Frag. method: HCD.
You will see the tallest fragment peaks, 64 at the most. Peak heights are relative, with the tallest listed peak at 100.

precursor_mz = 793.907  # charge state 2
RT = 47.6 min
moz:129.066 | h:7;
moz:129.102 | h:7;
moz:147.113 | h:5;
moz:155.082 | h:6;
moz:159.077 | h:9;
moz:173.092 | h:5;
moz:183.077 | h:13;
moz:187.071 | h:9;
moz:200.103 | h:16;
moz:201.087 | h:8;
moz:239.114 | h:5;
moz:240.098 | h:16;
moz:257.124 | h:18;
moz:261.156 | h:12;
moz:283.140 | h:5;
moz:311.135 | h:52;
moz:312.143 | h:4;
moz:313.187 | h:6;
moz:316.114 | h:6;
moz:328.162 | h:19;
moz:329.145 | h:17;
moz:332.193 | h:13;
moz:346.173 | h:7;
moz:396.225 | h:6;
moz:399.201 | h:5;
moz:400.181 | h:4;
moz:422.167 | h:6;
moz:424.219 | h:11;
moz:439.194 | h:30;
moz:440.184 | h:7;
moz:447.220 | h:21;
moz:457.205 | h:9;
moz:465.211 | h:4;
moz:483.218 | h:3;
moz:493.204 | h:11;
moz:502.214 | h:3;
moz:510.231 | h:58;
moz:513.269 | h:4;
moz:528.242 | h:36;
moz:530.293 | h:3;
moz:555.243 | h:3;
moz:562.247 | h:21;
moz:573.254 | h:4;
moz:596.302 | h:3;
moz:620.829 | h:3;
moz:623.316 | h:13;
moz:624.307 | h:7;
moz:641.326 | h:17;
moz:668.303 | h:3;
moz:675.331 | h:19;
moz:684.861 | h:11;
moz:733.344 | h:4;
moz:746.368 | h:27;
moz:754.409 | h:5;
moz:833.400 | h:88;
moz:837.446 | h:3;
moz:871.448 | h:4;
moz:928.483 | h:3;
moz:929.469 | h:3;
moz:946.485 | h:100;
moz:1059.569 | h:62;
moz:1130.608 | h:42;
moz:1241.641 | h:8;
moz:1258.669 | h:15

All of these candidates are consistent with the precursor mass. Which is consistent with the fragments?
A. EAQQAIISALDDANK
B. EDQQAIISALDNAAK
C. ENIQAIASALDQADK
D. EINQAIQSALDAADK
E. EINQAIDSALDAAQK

Option: A; peptide: EAQQAIISALDDANK. Count of matched b and y ions: 19 for A, 1 for B, 2 for C, 1 for D and 1 for E.

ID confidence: 0.99
Marked peaks: 129.102 y_1-18; 147.113 y_1; 159.077 int(SA); 173.092 a_2; 183.077 b_2-18; 187.071 int(DA); 200.103 int(AQ); 201.087 b_2; 257.124 int(QQ); 261.156 y_2; 311.135 b_3-18; 313.187 int(QAI); 328.162 int(AQQ); 329.145 b_3; 332.193 y_3; 399.201 int(AQQA); 439.194 b_4-18; 447.220 y_4; 457.205 b_4; 510.231 b_5-18; 528.242 b_5; 530.293 y_10^2; 562.247 y_5; 620.829 y_12-18^2; 623.316 b_6-18; 641.326 b_6; 675.331 y_6; 684.861 y_13-18^2; 746.368 y_7; 754.409 b_7; 833.400 y_8; 928.483 y_9-18; 946.485 y_9; 1059.569 y_10; 1130.608 y_11; 1241.641 y_12-17; 1258.669 y_12